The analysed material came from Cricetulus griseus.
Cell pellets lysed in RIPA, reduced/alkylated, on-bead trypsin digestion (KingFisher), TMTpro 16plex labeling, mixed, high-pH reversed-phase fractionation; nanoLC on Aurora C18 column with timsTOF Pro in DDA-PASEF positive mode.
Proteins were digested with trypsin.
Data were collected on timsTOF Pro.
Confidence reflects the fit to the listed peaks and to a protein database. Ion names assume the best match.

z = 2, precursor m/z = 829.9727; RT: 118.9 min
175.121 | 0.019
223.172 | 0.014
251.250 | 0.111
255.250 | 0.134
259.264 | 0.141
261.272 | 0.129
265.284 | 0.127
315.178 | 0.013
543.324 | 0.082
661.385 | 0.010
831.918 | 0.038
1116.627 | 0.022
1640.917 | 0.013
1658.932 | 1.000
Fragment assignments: [(175.121, "y1"), (543.324, "y5"), (661.385, "b3"), (1116.627, "b7"), (315.178, "y3-H2O"), (1658.932, "precursor")]
Call: [TMTpro]-NELQLVDLPTGR
Reliability: very likely
Molecular formula: C66[13C]7H124N18[15N]2O23
Precursor error: -0.9 ppm
Matched intensity: 62%
Bond coverage: 3 of 11
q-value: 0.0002
Observed mass: 1657.931 Da
Residues the ladder does not order: N1-L3, Q4-D7, L8-G11